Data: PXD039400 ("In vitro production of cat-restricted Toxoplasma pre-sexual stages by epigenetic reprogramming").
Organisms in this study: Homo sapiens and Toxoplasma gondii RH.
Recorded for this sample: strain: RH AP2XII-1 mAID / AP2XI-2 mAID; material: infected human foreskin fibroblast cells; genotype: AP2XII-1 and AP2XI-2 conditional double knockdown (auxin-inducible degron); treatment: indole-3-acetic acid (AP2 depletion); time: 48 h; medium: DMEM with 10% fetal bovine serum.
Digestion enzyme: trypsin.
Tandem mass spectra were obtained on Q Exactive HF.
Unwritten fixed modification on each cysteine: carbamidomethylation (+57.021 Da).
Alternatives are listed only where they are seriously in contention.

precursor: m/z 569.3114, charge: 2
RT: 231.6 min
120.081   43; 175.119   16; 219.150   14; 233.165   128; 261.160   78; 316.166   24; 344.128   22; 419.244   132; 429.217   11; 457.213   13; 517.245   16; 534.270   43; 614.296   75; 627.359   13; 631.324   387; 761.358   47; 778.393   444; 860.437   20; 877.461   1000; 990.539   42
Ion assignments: Imm-F 120.081 | y1 175.119 | a2 233.165 | b2 261.160 | y5++ 316.166 | int PDM 344.128 | y3 419.244 | int PDML 457.213 | y4-NH3 517.245 | y4 534.270 | y5-NH3 614.296 | y5 631.324 | y6 778.393 | y7-NH3 860.437 | y7 877.461 | y8 990.539
Putative peptide: FIVFPDMLR, probability 99%
Formula: C55H84N12O12S
Error: +2.6 ppm
Explained intensity: 97%
Backbone bonds with an ion: 7 of 8
Protein: Small nuclear ribonucleoprotein Sm D3 (BN1205_093790, B9PJJ4)
Taxon: Toxoplasma gondii
Observed mass: 1136.608 Da
Stretches of unproven order: M7-L8